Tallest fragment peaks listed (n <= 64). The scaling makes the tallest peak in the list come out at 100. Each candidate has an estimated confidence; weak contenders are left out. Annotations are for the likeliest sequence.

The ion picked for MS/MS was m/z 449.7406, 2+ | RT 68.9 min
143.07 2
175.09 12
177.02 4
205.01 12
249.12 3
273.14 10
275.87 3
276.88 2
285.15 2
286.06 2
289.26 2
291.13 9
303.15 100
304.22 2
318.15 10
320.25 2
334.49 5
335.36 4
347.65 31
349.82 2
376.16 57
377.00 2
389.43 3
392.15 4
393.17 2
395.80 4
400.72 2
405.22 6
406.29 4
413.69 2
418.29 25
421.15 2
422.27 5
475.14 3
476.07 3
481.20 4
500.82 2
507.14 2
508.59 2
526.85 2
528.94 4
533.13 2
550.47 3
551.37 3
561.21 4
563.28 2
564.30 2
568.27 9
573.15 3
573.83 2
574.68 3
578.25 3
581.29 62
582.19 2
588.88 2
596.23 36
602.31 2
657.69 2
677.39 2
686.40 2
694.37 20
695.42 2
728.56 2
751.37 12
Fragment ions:
ion	m/z
y1	175.09
a2	177.02
b2	205.01
y2-H2O	285.15
y4(2+)	291.13
y2	303.15
b3	318.15
y5(2+)	347.65
y6(2+)	376.16
y3	418.29
b4	481.20
y4-H2O	563.28
y4-NH3	564.30
a5	568.27
b5-H2O	578.25
y4	581.29
y4+i	582.19
b5	596.23
y5	694.37
y5+i	695.42
y6	751.37
Candidate: FGLYDKR (0.99)
Mods: none
Calculated monoisotopic mass: 897.4709 Da
Precursor error: -4.7 ppm
Measured neutral mass: 897.467 Da

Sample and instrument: Organisms in this study: Mus musculus and Rattus norvegicus. Sample conditions: method: Orbitrap Elite, nanoLC-MS/MS, CID top-10, positive; genotype: wild type; treatment: affinity purification with anti-GluA1-4 antibody mix. Digestion was done with trypsin. Fragmentation used: CID. Fragments were measured at unit resolution, so match them within 0.5 m/z.